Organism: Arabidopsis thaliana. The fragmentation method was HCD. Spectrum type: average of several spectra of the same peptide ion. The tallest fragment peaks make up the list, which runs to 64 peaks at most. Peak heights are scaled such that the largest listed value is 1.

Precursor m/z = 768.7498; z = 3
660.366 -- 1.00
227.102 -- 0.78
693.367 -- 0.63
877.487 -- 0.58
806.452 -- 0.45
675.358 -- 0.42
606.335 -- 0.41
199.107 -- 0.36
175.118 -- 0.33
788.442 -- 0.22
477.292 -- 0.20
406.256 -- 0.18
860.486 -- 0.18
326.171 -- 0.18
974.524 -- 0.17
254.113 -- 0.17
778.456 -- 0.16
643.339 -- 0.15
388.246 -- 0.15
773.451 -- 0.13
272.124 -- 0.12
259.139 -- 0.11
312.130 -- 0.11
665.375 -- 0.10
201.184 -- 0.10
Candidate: [iTRAQ8plex]-TAESLAPEVQNSIPSSLTR (secure, 99%)
Formula: C91[13C]7H166N27[15N]O35 | Organism: Arabidopsis thaliana | Order not fixed by the main ion series: E8-N11, P14-T18
Identified fragments: 175.118 = y1, 660.366 = y6, 773.451 = y7, 860.486 = y8, 406.256 = b1, 477.292 = b2, 606.335 = b3, 693.367 = b4, 806.452 = b5, 877.487 = b6, 974.524 = b7, 259.139 = y2-NH3, 643.339 = y6-NH3, 675.358 = b4-H2O, 788.442 = b5-H2O, 665.375 = a4, 778.456 = a5, 199.107 = internal PE-CO, 227.102 = internal PE, 254.113 = internal PSS-H2O, 272.124 = internal PSS, 326.171 = internal PEV